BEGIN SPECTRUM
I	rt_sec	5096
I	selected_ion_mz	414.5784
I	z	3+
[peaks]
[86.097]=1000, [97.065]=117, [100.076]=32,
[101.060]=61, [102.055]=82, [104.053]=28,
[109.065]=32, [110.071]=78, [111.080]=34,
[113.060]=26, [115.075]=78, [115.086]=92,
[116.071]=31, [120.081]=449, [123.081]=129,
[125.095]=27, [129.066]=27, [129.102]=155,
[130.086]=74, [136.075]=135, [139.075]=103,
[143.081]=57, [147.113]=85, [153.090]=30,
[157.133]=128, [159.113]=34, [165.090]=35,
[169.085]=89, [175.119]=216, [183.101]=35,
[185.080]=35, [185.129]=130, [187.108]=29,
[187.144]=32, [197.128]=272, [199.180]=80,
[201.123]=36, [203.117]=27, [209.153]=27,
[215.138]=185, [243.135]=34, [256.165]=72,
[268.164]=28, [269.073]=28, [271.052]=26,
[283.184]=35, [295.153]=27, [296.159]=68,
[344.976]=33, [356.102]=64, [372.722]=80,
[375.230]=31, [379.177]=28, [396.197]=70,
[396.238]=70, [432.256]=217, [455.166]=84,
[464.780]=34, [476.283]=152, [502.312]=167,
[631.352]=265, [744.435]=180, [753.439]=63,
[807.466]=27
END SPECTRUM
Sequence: ELAALLEAQKR
Confidence in the match: 99%
Mods: none
Calculated monoisotopic mass: 1240.7139 Da
Explained intensity: 38%
Bonds covered: 6 of 10
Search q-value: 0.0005
Species: Mus musculus
What each peak is:
- imm(L/I), 86.097
- y5, 631.352
- y1, 175.119
- a2, 215.138
- y6, 744.435
- y4, 502.312
- a1, 102.055
- y6^2, 372.722
- internal LAA, 256.165
- b3-H2O, 296.159
- y8^2, 464.780
- b2, 243.135

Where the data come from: The sample was taken from Mus musculus. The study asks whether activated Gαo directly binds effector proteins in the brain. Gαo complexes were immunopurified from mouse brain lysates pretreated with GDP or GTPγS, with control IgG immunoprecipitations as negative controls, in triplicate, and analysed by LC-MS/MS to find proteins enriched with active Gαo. Sample conditions: material: whole brain lysate immunoprecipitate; treatment: control IgG IP; extract: gel plug in-gel tryptic digest. Proteolysis was carried out with trypsin. The data come from Q Exactive Plus.